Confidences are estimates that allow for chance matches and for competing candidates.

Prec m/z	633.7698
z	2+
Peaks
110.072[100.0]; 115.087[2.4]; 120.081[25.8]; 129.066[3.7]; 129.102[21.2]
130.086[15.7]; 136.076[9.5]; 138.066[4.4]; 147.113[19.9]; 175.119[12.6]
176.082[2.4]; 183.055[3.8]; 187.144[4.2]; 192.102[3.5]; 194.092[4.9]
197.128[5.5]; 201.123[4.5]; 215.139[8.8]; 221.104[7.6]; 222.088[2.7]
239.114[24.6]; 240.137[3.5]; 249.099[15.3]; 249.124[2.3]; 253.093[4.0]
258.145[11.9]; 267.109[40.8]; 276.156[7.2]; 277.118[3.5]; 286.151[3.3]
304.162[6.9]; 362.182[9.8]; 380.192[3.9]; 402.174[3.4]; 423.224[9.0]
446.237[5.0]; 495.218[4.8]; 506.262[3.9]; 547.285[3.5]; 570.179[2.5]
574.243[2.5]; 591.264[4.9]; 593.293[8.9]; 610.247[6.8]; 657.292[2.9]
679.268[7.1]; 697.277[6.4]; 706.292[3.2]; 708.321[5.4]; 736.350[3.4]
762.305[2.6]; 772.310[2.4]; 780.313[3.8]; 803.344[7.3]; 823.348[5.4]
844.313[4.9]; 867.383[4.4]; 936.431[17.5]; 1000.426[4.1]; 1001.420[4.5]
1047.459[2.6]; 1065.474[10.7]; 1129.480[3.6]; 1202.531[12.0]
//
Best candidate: HELDDSM[Oxidation]FEK, secure, 99%
Calculated monoisotopic mass: 1265.5234 Da
Error: +1.3 ppm
Intensity explained: 72%
Bond coverage: 9 of 9
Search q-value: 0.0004
Stretches of unproven order: none
Ion assignments: 110.072 -> H immonium, 120.081 -> F immonium, 129.102 -> y1-H2O, 130.086 -> y1-NH3, 147.113 -> y1, 239.114 -> a2, 249.099 -> b2-H2O, 249.124 -> int(FE-CO), 258.145 -> y2-H2O, 267.109 -> b2, 276.156 -> y2, 277.118 -> int(FE), 362.182 -> b3-H2O, 380.192 -> b3, 423.224 -> y3, 495.218 -> b4, 506.262 -> y4-CH4SO, 593.293 -> y5-CH4SO, 610.247 -> b5, 657.292 -> y5, 679.268 -> b6-H2O, 697.277 -> b6, 708.321 -> y6-CH4SO, 772.310 -> y6, 780.313 -> b7-CH4SO, 823.348 -> y7-CH4SO, 844.313 -> b7, 936.431 -> y8-CH4SO, 1000.426 -> y8, 1065.474 -> y9-CH4SO, 1129.480 -> y9

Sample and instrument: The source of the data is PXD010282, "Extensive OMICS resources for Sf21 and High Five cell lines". Species listed for the study: Spodoptera frugiperda and Trichoplusia ni. Sample conditions: strain: Sf21; material: cells; extract: tryptic peptides, high pH reversed-phase prefractionated; method: MaxQuant Andromeda peak list, HCD FTMS. Enzyme: trypsin. Fragment peaks have been charge-reduced to 1+ wherever their charge could be determined.